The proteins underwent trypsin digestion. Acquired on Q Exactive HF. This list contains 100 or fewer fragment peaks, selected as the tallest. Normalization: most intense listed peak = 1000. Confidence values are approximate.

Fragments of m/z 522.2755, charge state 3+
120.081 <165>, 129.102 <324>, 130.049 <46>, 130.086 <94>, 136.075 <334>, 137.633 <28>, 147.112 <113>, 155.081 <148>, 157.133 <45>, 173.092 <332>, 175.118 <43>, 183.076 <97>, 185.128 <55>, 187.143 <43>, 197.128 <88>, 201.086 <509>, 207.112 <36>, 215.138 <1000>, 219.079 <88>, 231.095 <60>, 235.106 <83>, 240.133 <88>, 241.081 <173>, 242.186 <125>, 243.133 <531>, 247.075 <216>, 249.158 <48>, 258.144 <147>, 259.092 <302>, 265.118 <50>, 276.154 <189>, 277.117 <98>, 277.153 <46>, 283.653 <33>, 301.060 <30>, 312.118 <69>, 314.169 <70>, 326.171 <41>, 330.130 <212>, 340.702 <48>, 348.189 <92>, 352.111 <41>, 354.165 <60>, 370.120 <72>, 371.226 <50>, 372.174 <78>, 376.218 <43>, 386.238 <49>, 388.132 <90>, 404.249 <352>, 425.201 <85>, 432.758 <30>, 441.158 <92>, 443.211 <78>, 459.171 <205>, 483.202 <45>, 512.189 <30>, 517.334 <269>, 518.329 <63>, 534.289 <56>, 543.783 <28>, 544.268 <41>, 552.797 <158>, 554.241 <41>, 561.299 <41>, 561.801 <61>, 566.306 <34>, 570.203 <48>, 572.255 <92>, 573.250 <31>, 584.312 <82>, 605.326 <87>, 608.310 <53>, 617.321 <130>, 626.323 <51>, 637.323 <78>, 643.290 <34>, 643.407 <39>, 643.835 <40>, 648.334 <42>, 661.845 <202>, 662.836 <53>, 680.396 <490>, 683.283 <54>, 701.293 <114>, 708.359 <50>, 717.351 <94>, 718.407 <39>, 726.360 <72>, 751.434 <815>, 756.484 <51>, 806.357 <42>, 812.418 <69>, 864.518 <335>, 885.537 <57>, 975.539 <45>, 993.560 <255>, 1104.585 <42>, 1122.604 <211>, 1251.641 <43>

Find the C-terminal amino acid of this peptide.
K = lysine.

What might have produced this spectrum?
LEAEEEIAYIKEK (near certain, 99%)

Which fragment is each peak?
129.102 is y1-H2O, 130.086 is y1-NH3, 136.075 is imm Y, 147.112 is y1, 157.133 is int(IA-CO), 173.092 is int(EA-CO), 183.076 is int(EA-H2O), 185.128 is int(IA), 201.086 is int(EA), 207.112 is int(AY-CO), 215.138 is a2, 231.095 is int(EE-CO), 235.106 is int(AY), 241.081 is int(EE-H2O), 242.186 is int(IK), 243.133 is b2, 249.158 is int(YI-CO), 258.144 is y2-H2O, 259.092 is int(EE), 276.154 is y2, 277.153 is int(YI), 312.118 is int(EAE-H2O), 314.169 is b3, 330.130 is int(EAE), 340.702 is y5^2, 348.189 is int(IAY), 354.165 is int(EEI-H2O), 370.120 is int(EEE-H2O), 371.226 is int(IKE), 372.174 is int(EEI), 376.218 is y6^2, 386.238 is y3-H2O, 388.132 is int(EEE), 404.249 is y3, 425.201 is b4-H2O, 432.758 is y7^2, 443.211 is b4, 459.171 is int(EAEE), 517.334 is y4, 534.289 is int(YIKE), 552.797 is y9-H2O^2, 554.241 is b5-H2O, 561.801 is y9^2, 572.255 is b5, 617.321 is y10-H2O^2, 626.323 is y10^2, 661.845 is y11^2, 680.396 is y5, 683.283 is b6-H2O, 701.293 is b6, 717.351 is y12-H2O^2, 726.360 is y12^2, 751.434 is y6, 864.518 is y7, 975.539 is y8-H2O, 993.560 is y8, 1104.585 is y9-H2O, 1122.604 is y9, 1251.641 is y10

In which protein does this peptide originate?
Methionine--tRNA ligase (metG, A0ABM5M3D2), residues 523 to 535.

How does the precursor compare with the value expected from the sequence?
The expected m/z is 522.2750, making the error +0.9 ppm.

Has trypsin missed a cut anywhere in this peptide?
The peptide has 1, after K11.